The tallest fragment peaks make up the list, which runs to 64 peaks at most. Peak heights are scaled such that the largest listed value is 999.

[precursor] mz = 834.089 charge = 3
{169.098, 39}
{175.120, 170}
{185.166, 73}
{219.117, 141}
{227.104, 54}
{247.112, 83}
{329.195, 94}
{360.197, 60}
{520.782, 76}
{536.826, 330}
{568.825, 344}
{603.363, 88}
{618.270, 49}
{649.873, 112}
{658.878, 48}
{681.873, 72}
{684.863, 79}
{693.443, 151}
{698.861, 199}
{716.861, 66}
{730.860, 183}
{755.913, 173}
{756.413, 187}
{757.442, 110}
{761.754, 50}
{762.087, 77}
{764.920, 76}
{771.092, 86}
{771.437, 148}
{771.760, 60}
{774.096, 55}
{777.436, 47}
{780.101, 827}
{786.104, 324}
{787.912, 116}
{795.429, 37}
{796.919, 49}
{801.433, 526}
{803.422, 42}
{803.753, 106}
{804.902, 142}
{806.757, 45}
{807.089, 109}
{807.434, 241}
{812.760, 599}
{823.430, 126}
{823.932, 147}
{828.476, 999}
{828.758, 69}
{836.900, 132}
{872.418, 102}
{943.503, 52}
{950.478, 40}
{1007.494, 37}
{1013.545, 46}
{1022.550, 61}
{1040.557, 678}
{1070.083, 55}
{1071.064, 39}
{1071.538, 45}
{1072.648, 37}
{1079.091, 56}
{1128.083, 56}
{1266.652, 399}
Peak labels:
y1+ +R: 175.12
y5+: 603.36
y8+ +GPA: 828.48
y9+ +D: 943.50
y10+ +P: 1040.56
y10++: 520.78
y12+ +PE: 1266.65
y16++: 872.42
y17++ +R: 950.48
b2+ +M(+15.99)V: 247.11
b3+ +I: 360.20
b6+ +QLR: 757.44
b12++: 730.86
b14++ +PD: 836.90
y6-NH3++: 329.20
y10-H2O+: 1022.55
y16-H3PO4++: 823.43
b6-CH4SO+: 693.44
b10-H3PO4++: 568.83
b12-H3PO4++: 681.87
b14-H3PO4++: 787.91
a2+: 219.12
prec-H3PO4+++: 801.43
prec-CH4SO+++: 812.76
int. PA: 169.10
int. PE: 227.10
y16-H3PO4++ M+1: 823.93
Candidate peptides:
* M(+15.99)VIQLRPGRS(+79.97)PEPDGPAPAFLR - secure, 99%
Modifications: oxidation on M1 and phosphorylation on S10; Chemical formula: C107H175N32O33PS; Theoretical neutral mass: 2499.2458 Da; Matched intensity: 57%; Backbone bonds with an ion: 10 of 21; Order not shown by the fragments: M1-V2, Q4-L5, P7-S10, P11-E12, G15-A17, P18-L21

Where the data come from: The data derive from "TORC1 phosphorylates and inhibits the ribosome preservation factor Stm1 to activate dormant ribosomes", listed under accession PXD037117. The study's record names Saccharomyces cerevisiae and Homo sapiens. Recorded on Orbitrap Fusion Lumos.